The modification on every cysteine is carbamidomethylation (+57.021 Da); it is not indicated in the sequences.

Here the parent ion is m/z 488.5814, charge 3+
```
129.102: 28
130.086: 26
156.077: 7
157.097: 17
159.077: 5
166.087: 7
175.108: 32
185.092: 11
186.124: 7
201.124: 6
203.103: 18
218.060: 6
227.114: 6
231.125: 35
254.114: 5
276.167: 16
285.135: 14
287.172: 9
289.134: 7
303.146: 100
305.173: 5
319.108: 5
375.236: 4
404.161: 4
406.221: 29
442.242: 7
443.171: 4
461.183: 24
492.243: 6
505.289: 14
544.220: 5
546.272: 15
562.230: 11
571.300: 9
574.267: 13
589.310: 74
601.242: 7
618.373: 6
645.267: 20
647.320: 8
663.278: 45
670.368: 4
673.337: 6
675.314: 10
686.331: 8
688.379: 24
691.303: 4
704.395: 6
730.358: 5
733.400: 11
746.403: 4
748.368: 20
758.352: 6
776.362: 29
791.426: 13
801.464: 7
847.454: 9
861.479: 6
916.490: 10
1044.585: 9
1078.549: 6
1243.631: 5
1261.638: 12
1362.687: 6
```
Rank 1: TTGCKDIVTGKHF 0.99
Modified residues: only the fixed ones
Molecular formula: C63H102N18O20S
Explained intensity: 60%
Cleavages seen: 9 of 12
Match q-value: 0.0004
Observed mass: 1462.722 Da
Order not shown by the fragments: G3-C4, T9-K11
Annotated peaks:
ion	m/z
y2	303.146
y5	589.310
b6	663.278
a2	175.108
b7	776.362
y6	688.379
int. GCKD	461.183
a7	748.368
b6-H2O	645.267
b2	203.103
y2-H2O	285.135
y11	1261.638
b2-H2O	185.092
y8	916.490
int. TGK	287.172
y9	1044.585
y5-H2O	571.300
int. CK	289.134
y7	801.464
y1	166.087
int. GK	186.124
int. GC	218.060
y12-NH3++	673.337
int. VT	201.124
y12	1362.687
b7-H2O	758.352
y11-H2O	1243.631
int. TG	159.077
int. TGC	319.108
y6-H2O	670.368
int. CKD	404.161

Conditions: The sample was sourced from Caenorhabditis elegans. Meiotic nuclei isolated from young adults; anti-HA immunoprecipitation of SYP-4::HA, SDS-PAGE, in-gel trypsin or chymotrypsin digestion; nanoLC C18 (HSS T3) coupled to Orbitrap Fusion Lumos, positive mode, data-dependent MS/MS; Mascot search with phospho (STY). Sample conditions: strain: syp-4::ha(ie29); gfp::cosa-1(meIs8); genotype: HA-tagged SYP-4, GFP-tagged COSA-1; material: meiotic nuclei from germline; time: young adult (48 hours after L1); medium: peptone-enriched nematode growth medium with E. coli OP50; treatment: bait: anti-HA antibody (SYP-4::HA); extract: anti-HA immunoprecipitation, in-gel digestion. Proteins were cut into peptides with chymotrypsin.